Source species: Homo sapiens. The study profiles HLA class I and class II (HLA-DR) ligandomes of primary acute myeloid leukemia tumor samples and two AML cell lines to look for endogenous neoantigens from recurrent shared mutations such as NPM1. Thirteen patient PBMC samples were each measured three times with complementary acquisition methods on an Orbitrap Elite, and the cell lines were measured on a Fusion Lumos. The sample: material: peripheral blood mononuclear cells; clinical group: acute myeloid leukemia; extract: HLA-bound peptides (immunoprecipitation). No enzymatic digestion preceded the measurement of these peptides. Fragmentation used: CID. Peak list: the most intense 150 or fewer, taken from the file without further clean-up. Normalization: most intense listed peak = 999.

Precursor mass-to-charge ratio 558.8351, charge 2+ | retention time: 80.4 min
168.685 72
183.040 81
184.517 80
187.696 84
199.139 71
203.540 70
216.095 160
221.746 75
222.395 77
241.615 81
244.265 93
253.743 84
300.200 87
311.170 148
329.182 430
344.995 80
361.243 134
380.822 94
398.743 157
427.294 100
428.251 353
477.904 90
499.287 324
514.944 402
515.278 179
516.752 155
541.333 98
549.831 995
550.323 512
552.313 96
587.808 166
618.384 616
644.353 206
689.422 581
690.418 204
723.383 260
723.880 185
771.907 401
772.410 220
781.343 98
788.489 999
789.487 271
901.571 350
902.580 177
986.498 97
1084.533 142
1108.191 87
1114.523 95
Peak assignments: 361.243 y3, 618.384 y6, 689.422 y7, 788.489 y8, 901.571 y9, 216.095 b2, 329.182 b3, 428.251 b4, 499.287 b5, 311.170 b3-H2O, 549.831 parent-H2O 2+, 550.323 parent-NH3 2+, 789.487 y8 13C, 902.580 y9 13C
Shortlist:
* NTIVAGSLITK (0.99)
Precursor error: +0.6 ppm
Matched intensity: 57%
Backbone bonds with an ion: 5 of 10
From protein: Pre-mRNA-processing factor 40 homolog A (PRPF40A, O75400)
Residues: 223-233